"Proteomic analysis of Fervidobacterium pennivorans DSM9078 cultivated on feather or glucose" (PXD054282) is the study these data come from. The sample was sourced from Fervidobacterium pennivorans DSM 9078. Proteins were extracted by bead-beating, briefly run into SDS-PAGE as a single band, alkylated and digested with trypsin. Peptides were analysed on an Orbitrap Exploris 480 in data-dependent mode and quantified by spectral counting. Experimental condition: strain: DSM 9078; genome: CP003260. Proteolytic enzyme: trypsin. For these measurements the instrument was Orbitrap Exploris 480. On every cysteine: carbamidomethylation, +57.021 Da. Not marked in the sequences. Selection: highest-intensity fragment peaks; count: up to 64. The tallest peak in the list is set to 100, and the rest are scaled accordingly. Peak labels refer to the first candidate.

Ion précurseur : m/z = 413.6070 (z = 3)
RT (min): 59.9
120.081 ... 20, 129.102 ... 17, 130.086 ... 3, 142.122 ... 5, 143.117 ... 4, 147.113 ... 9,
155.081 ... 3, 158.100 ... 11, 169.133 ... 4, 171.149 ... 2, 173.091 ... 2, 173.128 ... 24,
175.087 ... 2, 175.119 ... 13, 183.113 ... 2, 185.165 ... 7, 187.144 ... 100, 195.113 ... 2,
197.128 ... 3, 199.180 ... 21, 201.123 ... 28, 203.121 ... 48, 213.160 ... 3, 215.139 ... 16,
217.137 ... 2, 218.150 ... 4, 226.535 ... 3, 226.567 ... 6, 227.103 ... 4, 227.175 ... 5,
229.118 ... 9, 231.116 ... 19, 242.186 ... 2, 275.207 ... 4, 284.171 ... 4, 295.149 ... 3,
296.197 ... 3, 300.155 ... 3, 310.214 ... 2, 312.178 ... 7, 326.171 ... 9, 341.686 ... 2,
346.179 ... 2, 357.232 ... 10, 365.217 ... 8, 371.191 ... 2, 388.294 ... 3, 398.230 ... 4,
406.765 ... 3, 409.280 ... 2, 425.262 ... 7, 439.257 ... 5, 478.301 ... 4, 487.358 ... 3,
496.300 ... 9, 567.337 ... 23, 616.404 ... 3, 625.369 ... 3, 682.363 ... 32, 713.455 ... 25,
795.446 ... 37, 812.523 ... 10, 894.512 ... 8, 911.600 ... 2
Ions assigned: 147.11 y1; 275.21 y2; 388.29 y3; 487.36 y4; 616.40 y5; 713.46 y6; 357.23 y6 2+; 812.52 y7; 406.77 y7 2+; 911.60 y8; 227.18 b2; 129.10 y1-H2O; 130.09 y1-NH3; 310.21 b3-H2O; 409.28 b4-H2O; 199.18 a2
Peptide: LLTVVPEVLKK (prob. 99%)
PTMs: none | Formula: C59H107N13O15 | Explained intensity: 19% | Bond coverage: 9 of 10 | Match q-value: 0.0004 | From protein: histidine kinase (Ferpe_1328, H9UD12) | Location: 85-95 | Taxon: Fervidobacterium pennivorans | Order not shown by the fragments: none
Probably mixed in: TIMVLDAAIHR (3+), giving 175.12 y1; 215.14 b2; 312.18 y2; 346.18 b3; 425.26 y3; 496.30 y4; 567.34 y5; 682.36 y6; 795.45 y7; 894.51 y8